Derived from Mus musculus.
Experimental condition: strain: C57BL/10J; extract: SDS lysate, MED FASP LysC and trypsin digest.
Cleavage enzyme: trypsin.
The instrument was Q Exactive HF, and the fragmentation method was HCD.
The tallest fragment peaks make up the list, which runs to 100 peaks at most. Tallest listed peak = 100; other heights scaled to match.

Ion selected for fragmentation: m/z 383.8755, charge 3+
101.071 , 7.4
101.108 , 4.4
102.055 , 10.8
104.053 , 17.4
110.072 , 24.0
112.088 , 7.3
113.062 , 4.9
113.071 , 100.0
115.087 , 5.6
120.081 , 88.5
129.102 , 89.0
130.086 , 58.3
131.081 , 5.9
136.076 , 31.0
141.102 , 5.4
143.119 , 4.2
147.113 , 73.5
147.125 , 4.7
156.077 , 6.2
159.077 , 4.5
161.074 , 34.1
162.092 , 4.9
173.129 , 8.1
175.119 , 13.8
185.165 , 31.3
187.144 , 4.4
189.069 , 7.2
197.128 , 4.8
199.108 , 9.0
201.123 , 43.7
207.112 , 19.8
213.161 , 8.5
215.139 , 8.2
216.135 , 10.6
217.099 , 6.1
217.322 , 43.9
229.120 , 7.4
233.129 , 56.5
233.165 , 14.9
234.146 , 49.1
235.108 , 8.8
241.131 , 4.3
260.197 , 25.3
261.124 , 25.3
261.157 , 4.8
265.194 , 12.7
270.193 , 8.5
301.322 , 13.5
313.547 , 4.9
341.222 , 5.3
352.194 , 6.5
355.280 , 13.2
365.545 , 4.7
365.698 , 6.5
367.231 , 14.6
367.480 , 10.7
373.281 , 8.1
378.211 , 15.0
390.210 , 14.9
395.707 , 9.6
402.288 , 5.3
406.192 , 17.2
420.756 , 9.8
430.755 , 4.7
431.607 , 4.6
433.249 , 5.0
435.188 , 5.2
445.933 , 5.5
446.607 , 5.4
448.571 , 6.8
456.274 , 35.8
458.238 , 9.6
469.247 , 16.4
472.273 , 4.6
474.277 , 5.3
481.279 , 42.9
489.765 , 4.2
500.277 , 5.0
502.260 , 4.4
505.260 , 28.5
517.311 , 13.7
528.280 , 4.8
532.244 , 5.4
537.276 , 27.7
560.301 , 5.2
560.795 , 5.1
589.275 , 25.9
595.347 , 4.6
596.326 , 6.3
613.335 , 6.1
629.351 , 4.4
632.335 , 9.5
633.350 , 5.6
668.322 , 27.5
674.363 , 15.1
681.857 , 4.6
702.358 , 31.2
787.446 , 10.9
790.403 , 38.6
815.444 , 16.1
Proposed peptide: GMTRAEMILK, 98%
PTMs: none
Monoisotopic mass: 1148.6046 Da
Mass error: +0.1 ppm
Protein match: Vacuolar protein sorting-associated protein 53 homolog (Vps53, Q8CCB4)
Taxon: Mus musculus
Precursor neutral mass: 1148.605 Da
Matched peaks: 147.113 y1; 260.197 y2; 373.281 y3; 187.144 y3 2+; 430.755 y7 2+; 481.279 y8 2+; 189.069 b2; 502.260 b9 2+; 129.102 y1-H2O; 130.086 y1-NH3; 472.273 y8-H2O 2+; 161.074 a2; 101.108 immonium K; 102.055 immonium E; 104.053 immonium M; 112.088 immonium R-NH3